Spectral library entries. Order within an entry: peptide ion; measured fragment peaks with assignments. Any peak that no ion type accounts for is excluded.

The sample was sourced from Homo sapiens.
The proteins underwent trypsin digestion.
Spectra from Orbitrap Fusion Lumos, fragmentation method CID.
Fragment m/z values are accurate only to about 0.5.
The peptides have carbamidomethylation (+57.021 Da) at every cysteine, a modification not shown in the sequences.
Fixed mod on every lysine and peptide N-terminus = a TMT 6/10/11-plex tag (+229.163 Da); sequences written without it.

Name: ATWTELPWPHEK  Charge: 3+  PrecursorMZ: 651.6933
(370.4, 100) y4^2
(739.4, 96) y4
(568.6, 83) y7^2
(931.5, 70) b6
(818.4, 67) b5
(512.0, 59) y6^2
(740.6, 50) y4+i
(505.3, 42) y2
(819.5, 37) b5+i
(1214.7, 23) b8
(642.4, 23) y3
(376.3, 20) y1
(321.7, 20) y3^2
(515.1, 17) b7^2
(506.3, 15) y2+i
(466.4, 12) b6^2
(725.2, 12) b10^2
(1022.5, 8) y6
(463.6, 8) y5^2
(925.6, 8) y5
(926.6, 6) y5+i
(689.3, 5) b4
(588.3, 5) b3
(377.2, 4) y1+i
(789.4, 3) b11^2
(690.3, 3) b4+i
(800.4, 2) b5-18
(402.2, 2) b2
ID confidence: very high

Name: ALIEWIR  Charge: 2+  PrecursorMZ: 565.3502
(656.3, 100) b4
(474.2, 61) y3
(842.6, 61) b5
(955.7, 35) b6
(556.4, 34) p-18^2
(829.5, 24) y6
(527.3, 23) b3
(301.1, 16) b1
(414.3, 15) b2
(716.3, 14) y5
(175.1, 13) y1
(657.4, 9) b4+i
(475.1, 8) y3+i
(603.2, 8) y4
(273.2, 7) a1
(585.3, 6) y4-18
(830.4, 6) y6+i
(457.2, 6) y3-17
(499.4, 5) a3
(717.3, 4) y5+i
(386.2, 3) a2
ID confidence: very high